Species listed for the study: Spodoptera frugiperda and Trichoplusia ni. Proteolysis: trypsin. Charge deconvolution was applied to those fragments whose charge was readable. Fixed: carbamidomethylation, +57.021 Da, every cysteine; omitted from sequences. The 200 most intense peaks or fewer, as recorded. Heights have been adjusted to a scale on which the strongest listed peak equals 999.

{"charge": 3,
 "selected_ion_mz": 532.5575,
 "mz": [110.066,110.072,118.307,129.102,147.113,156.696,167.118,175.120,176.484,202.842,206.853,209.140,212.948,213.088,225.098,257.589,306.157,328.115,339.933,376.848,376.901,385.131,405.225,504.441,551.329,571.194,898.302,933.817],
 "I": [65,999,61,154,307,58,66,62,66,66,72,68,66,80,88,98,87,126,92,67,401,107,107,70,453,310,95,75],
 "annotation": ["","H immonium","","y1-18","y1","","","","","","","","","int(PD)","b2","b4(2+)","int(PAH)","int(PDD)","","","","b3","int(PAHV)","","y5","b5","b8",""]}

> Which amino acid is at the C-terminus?
That is lysine (K).

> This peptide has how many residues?
It contains 14 residues.

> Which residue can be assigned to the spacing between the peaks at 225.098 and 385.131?
Spacing 160.033 -> cysteine (C) with carbamidomethylation, residue mass 160.031.

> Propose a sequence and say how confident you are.
* HSCEGPDDM(ox)PAHVK | 99%

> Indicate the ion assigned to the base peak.
The signal at m/z 110.072 is annotated H immonium: the immonium ion of histidine.

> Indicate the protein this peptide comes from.
UPF0047 protein YjbQ (LOC118271662, A0A9R0D7Q1, Spodoptera frugiperda), residues 90 to 103; number of other genes with the same peptide: 1.

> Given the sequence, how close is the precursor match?
The theoretical m/z is 532.5574, which gives an error of +0.2 ppm.

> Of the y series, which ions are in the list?
y1 and y5.